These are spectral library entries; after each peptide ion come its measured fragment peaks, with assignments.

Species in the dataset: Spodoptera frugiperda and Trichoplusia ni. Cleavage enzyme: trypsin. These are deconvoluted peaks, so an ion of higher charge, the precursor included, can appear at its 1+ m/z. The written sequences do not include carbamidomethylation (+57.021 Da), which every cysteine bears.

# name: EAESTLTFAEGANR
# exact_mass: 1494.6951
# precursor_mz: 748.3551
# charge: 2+
Mass;Relative intensity;Annotation
155.083;2;
171.076;2;
173.093;2;a2
175.118;2;y1
178.211;8;
183.076;6;b2-18
189.052;1;
189.913;1;
199.073;2;
201.087;8;b2
259.101;1;
289.162;3;y2
299.173;2;
312.120;3;b3-18
330.130;2;b3
417.221;12;y4
440.960;2;
464.178;3;
482.190;2;
546.264;7;y5
617.302;12;y6
739.859;2;
764.372;21;y7
865.418;43;y8
978.503;24;y9
1079.549;9;y10
1166.597;10;
1494.717;100;
Reliability: near certain

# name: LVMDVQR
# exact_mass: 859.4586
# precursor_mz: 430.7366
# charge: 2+
Mass;Relative intensity;Annotation
149.045;1;
158.092;1;y1-17
167.056;2;
175.119;8;y1
185.165;43;a2
203.122;2;
213.160;10;b2
228.135;1;int. VQ
247.075;3;int. MD
268.141;1;
269.123;1;
286.151;5;y2-17
303.178;3;y2
342.016;1;
346.144;3;int. VMD
359.029;4;
360.029;10;
361.027;11;
375.215;2;
385.220;2;y3-17
402.246;29;y3
500.248;2;y4-17
517.273;20;y4
631.288;4;y5-17
648.314;100;y5
747.383;21;y6
859.547;2;
Reliability: near certain

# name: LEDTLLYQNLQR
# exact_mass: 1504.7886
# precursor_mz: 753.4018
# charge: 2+
Mass;Relative intensity;Annotation
127.851;4;
133.923;4;
169.133;5;
175.119;8;y1
177.669;5;
178.211;17;
215.140;18;a2
243.133;11;b2
296.197;8;
358.162;6;b3
441.201;11;b4-18
459.209;6;b4
530.306;9;y4
609.464;5;
821.428;100;y6
848.414;7;
934.509;92;y7
1047.609;20;
1148.652;6;y9
1165.579;7;
1263.672;33;y10
Reliability: near certain